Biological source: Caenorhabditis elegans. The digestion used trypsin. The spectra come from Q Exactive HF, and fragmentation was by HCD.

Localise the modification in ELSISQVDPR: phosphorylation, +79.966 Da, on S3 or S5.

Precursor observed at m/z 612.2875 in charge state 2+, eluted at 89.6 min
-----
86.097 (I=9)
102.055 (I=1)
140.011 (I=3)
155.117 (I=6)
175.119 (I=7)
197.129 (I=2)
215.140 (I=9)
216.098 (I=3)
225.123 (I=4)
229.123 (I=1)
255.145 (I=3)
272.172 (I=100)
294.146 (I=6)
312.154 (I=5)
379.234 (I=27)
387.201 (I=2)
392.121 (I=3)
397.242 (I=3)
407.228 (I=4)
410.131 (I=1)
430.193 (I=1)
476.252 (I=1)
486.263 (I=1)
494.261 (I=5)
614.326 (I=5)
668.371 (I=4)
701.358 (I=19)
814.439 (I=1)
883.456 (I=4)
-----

The ion evidence from b3 at 410.131, y6 at 701.358 and y7 at 814.439 matches a modified S3 and not a modification on S5. The answer is S3, corresponding to ELS(ph)ISQVDPR.

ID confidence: 99%
Fragment assignments: 86.097 imm(L/I); 102.055 a1; 175.119 y1; 215.140 a2; 216.098 internal SQ; 225.123 b2-H2O; 255.145 y2-NH3; 272.172 y2; 312.154 b3-H3PO4; 387.201 y3; 392.121 b3-H2O; 410.131 b3; 430.193 internal SQVD; 486.263 y4; 614.326 y5; 701.358 y6; 814.439 y7; 883.456 y8-H3PO4